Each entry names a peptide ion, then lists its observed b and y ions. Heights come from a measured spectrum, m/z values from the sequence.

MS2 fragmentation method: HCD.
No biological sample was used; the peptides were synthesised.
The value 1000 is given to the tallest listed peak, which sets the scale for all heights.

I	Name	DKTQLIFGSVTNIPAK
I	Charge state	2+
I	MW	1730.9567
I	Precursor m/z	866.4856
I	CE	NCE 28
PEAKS
147.113[120] [y1]
218.150[60] [y2]
244.129[140] [b2]
315.203[1000] [y3]
345.177[100] [b3]
428.287[90] [y4]
473.235[80] [b4]
542.330[50] [y5]
586.320[230] [b5]
595.824[10] [b11^2]
643.377[90] [y6]
652.846[10] [b12^2]
699.404[310] [b6]
709.388[40] [b13^2]
742.446[50] [y7]
808.972[80] [y15^2]
829.478[110] [y8]
846.472[150] [b7]
886.499[400] [y9]
903.493[30] [b8]
990.525[20] [b9]
1033.568[680] [y10]
1089.594[30] [b10]
1146.652[360] [y11]
1259.736[120] [y12]
1304.684[30] [b12]
1387.794[40] [y13]
1417.769[90] [b13]
1488.842[30] [y14]

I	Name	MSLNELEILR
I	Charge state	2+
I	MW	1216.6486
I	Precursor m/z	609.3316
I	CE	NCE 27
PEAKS
175.119[160] [y1]
219.080[410] [b2]
288.203[150] [y2]
332.164[80] [b3]
401.287[200] [y3]
443.753[50] [y7^2]
446.207[70] [b4]
500.295[160] [y8^2]
530.330[460] [y4]
543.811[40] [y9^2]
575.249[90] [b5]
643.414[600] [y5]
688.333[20] [b6]
772.456[460] [y6]
817.376[20] [b7]
886.499[1000] [y7]
930.460[10] [b8]
999.583[450] [y8]
1086.615[450] [y9]

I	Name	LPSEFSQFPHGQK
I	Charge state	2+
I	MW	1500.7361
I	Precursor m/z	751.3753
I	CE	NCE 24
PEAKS
332.193[111] [y3]
427.219[111] [b4]
566.305[333] [y5]
646.307[222] [y11^2]
694.833[1000] [y12^2]
713.373[222] [y6]
928.464[222] [y8]
1075.532[222] [y9]
1291.607[222] [y11]

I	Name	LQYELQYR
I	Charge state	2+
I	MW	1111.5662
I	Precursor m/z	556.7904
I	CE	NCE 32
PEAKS
175.119[80] [y1]
242.150[310] [b2]
338.182[60] [y2]
405.213[20] [b3]
466.241[80] [y3]
534.256[20] [b4]
579.325[180] [y4]
708.367[200] [y5]
871.431[1000] [y6]
999.489[50] [y7]

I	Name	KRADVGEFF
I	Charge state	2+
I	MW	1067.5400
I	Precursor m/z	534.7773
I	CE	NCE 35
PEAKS
166.086[450] [y1]
285.203[20] [b2]
313.155[340] [y2]
378.704[180] [b7^2]
452.238[130] [b8^2]
471.267[190] [b4]
570.336[100] [b5]
627.357[140] [b6]
756.400[1000] [b7]
903.468[210] [b8]

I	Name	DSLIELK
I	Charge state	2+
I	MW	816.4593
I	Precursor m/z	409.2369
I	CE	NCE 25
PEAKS
147.113[110] [y1]
203.066[310] [b2]
251.665[10] [y4^2]
260.197[330] [y2]
308.207[100] [y5^2]
316.150[90] [b3]
351.723[30] [y6^2]
389.239[280] [y3]
429.234[20] [b4]
502.324[1000] [y4]
558.277[10] [b5]
615.408[690] [y5]
702.440[70] [y6]

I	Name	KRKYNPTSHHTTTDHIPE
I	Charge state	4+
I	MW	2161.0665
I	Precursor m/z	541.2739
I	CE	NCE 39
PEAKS
148.060[30] [y1]
245.113[1000] [y2]
285.203[10] [b2]
345.706[20] [b5^2]
358.197[10] [y3]
444.756[20] [b7^2]
556.613[60] [b14^3]
556.802[70] [b9^2]
602.299[30] [b15^3]
625.331[60] [b10^2]
675.855[30] [b11^2]
690.405[50] [b5]
726.379[10] [b12^2]
776.903[10] [b13^2]
834.416[260] [b14^2]
902.945[30] [b15^2]
1112.596[30] [b9]

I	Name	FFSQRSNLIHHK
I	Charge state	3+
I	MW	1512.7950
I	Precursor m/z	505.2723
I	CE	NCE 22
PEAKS
284.172[20] [y2]
295.144[110] [b2]
421.231[30] [y3]
490.751[20] [b8^2]
534.315[20] [y4]
566.820[40] [y9^2]
610.336[1000] [y10^2]
615.823[20] [b10^2]
683.871[260] [y11^2]

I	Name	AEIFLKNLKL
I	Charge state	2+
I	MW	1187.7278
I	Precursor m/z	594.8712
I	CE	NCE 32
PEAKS
201.087[1000] [b2]
260.197[270] [y2]
314.171[400] [b3]
438.289[120] [y7^2]
461.239[120] [b4]
487.324[90] [y4]
494.831[340] [y8^2]
615.419[300] [y5]
728.503[430] [y6]
816.461[160] [b7]
875.571[630] [y7]
929.545[200] [b8]
988.655[320] [y8]

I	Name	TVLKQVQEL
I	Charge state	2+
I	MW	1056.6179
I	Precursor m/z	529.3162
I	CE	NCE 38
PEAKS
132.102[755] [y1]
201.123[1000] [b2]
261.145[51] [y2]
285.684[10] [b5^2]
314.207[122] [b3]
389.203[71] [y3]
442.302[71] [b4]
488.271[31] [y4]
570.361[449] [b5]
616.330[20] [y5]
669.429[255] [b6]
744.425[173] [y6]
797.488[61] [b7]
857.509[194] [y7]
926.531[31] [b8]

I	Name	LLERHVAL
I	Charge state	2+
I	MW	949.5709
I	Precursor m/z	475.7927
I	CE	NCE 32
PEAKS
132.102[130] [y1]
203.139[150] [y2]
227.175[80] [b2]
325.193[340] [b5^2]
362.709[20] [y6^2]
374.727[360] [b6^2]
410.245[260] [b7^2]
419.251[140] [y7^2]
512.319[140] [b4]
595.367[90] [y5]
649.378[1000] [b5]
724.410[470] [y6]
748.446[150] [b6]
819.484[70] [b7]
837.494[290] [y7]

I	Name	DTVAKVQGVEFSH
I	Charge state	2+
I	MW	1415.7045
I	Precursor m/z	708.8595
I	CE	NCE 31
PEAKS
156.077[1000] [y1]
217.082[140] [b2]
243.109[260] [y2]
316.150[220] [b3]
387.187[140] [b4]
390.177[130] [y3]
515.769[100] [y9^2]
519.220[110] [y4]
551.288[120] [y10^2]
600.822[130] [y11^2]
614.351[150] [b6]
675.310[220] [y6]
742.409[80] [b7]
803.368[110] [y7]
902.437[320] [y8]
1027.542[90] [b10]
1030.532[90] [y9]
1101.569[150] [y10]